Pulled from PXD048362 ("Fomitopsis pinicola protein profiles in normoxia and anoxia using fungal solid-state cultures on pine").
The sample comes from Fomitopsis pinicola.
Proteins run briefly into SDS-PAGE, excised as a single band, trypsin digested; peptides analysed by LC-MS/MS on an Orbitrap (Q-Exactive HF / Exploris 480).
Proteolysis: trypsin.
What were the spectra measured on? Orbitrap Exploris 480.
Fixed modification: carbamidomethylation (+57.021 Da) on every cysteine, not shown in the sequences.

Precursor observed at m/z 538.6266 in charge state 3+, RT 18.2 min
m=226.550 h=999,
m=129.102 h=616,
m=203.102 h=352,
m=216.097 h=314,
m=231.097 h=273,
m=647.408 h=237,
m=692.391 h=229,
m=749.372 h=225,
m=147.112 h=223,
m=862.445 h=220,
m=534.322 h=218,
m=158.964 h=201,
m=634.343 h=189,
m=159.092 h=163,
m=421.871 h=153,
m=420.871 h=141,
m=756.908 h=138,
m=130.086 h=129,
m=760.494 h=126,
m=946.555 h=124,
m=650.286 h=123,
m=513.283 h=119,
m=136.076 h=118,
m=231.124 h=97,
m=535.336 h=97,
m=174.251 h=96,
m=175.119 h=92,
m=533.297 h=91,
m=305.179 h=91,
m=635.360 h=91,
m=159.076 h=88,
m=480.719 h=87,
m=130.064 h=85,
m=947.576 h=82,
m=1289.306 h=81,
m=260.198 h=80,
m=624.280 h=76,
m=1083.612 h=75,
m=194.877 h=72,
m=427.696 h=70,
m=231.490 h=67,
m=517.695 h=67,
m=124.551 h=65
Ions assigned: 129.102: y1-H2O, 130.086: y1-NH3, 147.112: y1, 159.092: imm. W, 203.102: a2, 231.097: b2, 427.696: b7(2+), 534.322: y5, 647.408: y6, 650.286: b6-H2O, 692.391: y12(2+), 756.908: y13(2+), 760.494: y7, 946.555: y8, 1083.612: y9
Best match: TEDGKHWIITGTKK (prob. 99%)
Modifications: none; Molecular formula: C72H116N20O22; Monoisotopic mass: 1612.8573 Da; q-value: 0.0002; Measured neutral mass: 1612.858 Da; Stretches of unproven order: D3-K5, T10-K13